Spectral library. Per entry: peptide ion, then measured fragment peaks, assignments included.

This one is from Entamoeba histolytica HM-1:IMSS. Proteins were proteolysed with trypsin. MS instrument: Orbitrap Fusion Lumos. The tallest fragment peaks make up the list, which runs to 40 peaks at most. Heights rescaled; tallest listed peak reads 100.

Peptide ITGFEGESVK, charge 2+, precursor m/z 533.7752
120.081 21 imm. F
129.102 15 y1-H2O
130.086 9 y1-NH3
136.076 22
142.123 22
147.113 22 y1
152.107 5
159.076 6 internal-TG
159.091 4
169.133 5
175.119 5
177.102 7 internal-GF-CO
185.165 8
187.144 61 a2
197.128 6 b2-H2O
205.097 5 internal-GF
215.139 28 b2
221.084 4
225.043 5
239.095 6
244.213 17
246.181 4 y2
254.150 9 b3-H2O
265.118 7
293.113 7
298.106 5
300.203 10
333.213 14 y3
519.277 24 y5
585.299 5
630.309 5 y6-H2O
648.319 25 y6
663.323 8
776.407 13
789.364 7
795.386 17 y7
852.408 100 y8
935.445 7 y9-H2O
953.456 73 y9
963.436 5
Posterior probability: 0.99

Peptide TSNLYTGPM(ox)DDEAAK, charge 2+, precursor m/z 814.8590
161.092 7 a2
171.076 5 b2-H2O
189.087 12 b2
200.139 25 y2-H2O
202.082 10 internal-SN
218.150 8 y2
228.134 12 internal-NL
244.213 14
265.119 6 internal-YT
275.136 7 a3
285.119 15 b3-H2O
289.187 7 y3
300.203 10
303.130 68 b3
315.167 10 internal-SNL
388.219 30 a4
391.199 6 internal-NLY
398.203 8 b4-H2O
416.214 40 b4
418.230 11 y4
533.257 14 y5
534.256 16
551.284 7 a5
562.250 6 b5-NH3
579.277 7 b5
648.283 11 y6
750.398 7
828.372 18 y8-CH4SO
885.394 42 y9-CH4SO
892.370 30 y8
949.392 76 y9
986.441 49 y10-CH4SO
1032.431 6 y10-H2O
1050.439 100 y10
1131.496 6
1149.505 35 y11-CH4SO
1195.492 10 y11-H2O
1213.504 59 y11
1262.587 6 y12-CH4SO
1326.586 9 y12
Posterior probability: 0.99

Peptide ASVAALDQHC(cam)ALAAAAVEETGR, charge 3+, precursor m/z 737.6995
159.092 41
175.119 48 y1
185.165 38
187.108 22 internal-SV
201.124 44 internal-LD-CO
213.160 30
214.119 28 internal-AAA
215.139 29
227.201 28
229.119 20 internal-LD
240.134 100 b3-H2O
244.213 76
258.145 27 b3
264.269 30
300.203 32
325.292 26
329.182 23 b4
333.188 30 y3
391.245 50
393.244 30
462.232 41 y4
527.242 19 b10(2+)
527.746 23 b10(2+) 13C
562.765 24 b11(2+)
591.272 77 y5
619.303 22 b12(2+)
690.341 66 y6
728.353 19 y14(2+)
761.378 85 y7
796.338 24
832.420 93 y8
903.449 73 y9
941.960 36 y18(2+)
974.490 77 y10
977.478 31 y19(2+)
977.977 43 y19(2+) 13C
980.466 23
1124.521 24 b11
1125.508 27
1318.641 33 y13
Posterior probability: 0.99